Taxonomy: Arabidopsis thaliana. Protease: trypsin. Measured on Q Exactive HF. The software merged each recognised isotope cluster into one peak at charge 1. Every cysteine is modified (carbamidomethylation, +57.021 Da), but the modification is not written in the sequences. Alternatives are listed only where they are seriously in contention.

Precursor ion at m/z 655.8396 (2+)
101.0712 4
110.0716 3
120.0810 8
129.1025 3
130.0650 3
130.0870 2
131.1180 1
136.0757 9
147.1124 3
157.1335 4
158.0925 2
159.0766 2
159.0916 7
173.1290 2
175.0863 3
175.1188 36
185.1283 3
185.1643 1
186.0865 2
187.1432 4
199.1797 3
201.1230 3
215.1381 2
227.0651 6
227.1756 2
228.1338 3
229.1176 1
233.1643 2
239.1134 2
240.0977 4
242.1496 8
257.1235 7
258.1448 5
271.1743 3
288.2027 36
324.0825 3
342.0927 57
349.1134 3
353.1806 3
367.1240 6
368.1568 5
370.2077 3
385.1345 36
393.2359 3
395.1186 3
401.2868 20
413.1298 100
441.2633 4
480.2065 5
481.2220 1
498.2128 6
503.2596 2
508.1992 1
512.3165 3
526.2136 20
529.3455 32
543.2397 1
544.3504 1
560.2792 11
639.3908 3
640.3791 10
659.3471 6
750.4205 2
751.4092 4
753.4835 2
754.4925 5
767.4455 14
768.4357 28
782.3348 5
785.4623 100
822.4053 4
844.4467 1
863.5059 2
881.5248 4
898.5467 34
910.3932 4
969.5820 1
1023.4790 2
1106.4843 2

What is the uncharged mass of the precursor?
1309.665 Da, calculated as (m/z − 1.00728) × 2.

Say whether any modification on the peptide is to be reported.
Yes, the peptide carries cyclisation to pyroglutamate on the N-terminus.

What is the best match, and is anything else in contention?
[-17.0265]-QDDALQQQILR
Confidence in the match: 0.99
Could also be: -

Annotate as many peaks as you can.
101.0712 -> imm(Q), 157.1335 -> AL-CO internal, 158.0925 -> y1-NH3, 175.1188 -> y1, 185.1283 -> AL internal, 199.1797 -> IL-CO internal, 227.0651 -> b2, 227.1756 -> IL internal, 242.1496 -> LQ internal, 257.1235 -> QQ internal, 271.1743 -> y2-NH3, 288.2027 -> y2, 324.0825 -> b3-H2O, 342.0927 -> b3, 370.2077 -> LQQ internal, 385.1345 -> a4, 393.2359 -> y6++, 395.1186 -> b4-H2O, 401.2868 -> y3, 413.1298 -> b4, 441.2633 -> y7-NH3++, 508.1992 -> b5-H2O, 512.3165 -> y4-NH3, 526.2136 -> b5, 529.3455 -> y4, 640.3791 -> y5-NH3, 768.4357 -> y6-NH3, 782.3348 -> b7, 785.4623 -> y6, 881.5248 -> y7-NH3, 898.5467 -> y7, 910.3932 -> b8, 969.5820 -> y8, 1023.4790 -> b9

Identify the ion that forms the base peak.
The ion observed at m/z 785.4623 is y6. It represents the last 6 residues (QQQILR), charge 1+.

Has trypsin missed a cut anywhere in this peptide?
Missed cleavages: none.

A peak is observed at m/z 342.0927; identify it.
m/z 342.0927 = b3; the first 3 residues (QDD), charge 1+.

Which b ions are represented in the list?
b2, b3, b4, b5, b7, b8 and b9.